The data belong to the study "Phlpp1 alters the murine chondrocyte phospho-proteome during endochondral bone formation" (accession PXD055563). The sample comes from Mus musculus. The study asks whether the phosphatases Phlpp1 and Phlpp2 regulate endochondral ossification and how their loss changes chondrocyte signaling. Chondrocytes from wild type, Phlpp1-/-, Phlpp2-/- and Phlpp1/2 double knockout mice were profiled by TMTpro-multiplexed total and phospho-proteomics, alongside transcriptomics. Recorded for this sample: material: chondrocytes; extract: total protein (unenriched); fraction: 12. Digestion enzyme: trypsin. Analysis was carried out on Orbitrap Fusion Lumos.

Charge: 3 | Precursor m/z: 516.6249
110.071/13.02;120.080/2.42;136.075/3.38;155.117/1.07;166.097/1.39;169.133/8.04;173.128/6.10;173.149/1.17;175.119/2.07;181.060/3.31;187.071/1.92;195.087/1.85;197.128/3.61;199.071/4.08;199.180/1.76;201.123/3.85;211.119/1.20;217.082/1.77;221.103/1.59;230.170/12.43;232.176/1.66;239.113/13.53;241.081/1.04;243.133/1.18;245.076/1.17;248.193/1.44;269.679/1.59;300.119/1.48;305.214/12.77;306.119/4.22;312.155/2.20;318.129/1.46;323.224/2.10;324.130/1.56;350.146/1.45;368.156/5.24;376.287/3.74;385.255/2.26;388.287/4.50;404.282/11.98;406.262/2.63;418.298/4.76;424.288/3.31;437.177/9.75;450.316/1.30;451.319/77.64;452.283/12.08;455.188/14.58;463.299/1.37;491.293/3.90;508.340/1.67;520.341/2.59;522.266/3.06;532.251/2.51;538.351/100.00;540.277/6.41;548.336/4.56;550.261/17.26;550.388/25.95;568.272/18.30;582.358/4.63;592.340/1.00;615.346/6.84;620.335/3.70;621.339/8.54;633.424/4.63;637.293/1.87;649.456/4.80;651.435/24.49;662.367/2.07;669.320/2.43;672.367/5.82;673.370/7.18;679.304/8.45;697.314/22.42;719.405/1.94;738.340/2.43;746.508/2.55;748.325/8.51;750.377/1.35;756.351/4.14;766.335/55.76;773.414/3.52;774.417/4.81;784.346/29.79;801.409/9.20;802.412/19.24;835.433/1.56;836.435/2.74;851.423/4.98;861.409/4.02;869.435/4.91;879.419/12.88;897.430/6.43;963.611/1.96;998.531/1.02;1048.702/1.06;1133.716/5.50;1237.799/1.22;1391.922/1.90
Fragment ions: 451.319 y1+ +K(tmtpro); 538.351 y2+ +S; 269.679 y2++; 651.435 y3+ +L; 239.113 b2+ +HT; 368.156 b3+ +E; 455.188 b4+ +S; 568.272 b5+ +L; 697.314 b6+ +E; 784.346 b7+ +S; 897.430 b8+ +L; 520.341 y2-H2O+; 633.424 y3-H2O+; 746.508 y4-H2O+; 221.103 b2-H2O+; 350.146 b3-H2O+; 437.177 b4-H2O+; 550.261 b5-H2O+; 679.304 b6-H2O+; 766.335 b7-H2O+; 879.419 b8-H2O+; 540.277 b10-H2O++; 211.119 a2+; 669.320 a6+; 756.351 a7+; 869.435 a8+; 173.128 internal SL-CO; 199.071 internal ES-H2O; 201.123 internal SL; 217.082 internal ES; 243.133 internal LE; 300.119 internal TES-H2O; 318.129 internal TES; 110.071 imm H; 305.214 cleaved tag
Ranked matches:
* HTESLESLLSK(tmtpro) [99%]
Precursor error: +0.1 ppm | Backbone bonds with an ion: 9 of 10 | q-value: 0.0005 | Residues whose order the peaks leave open: H1-T2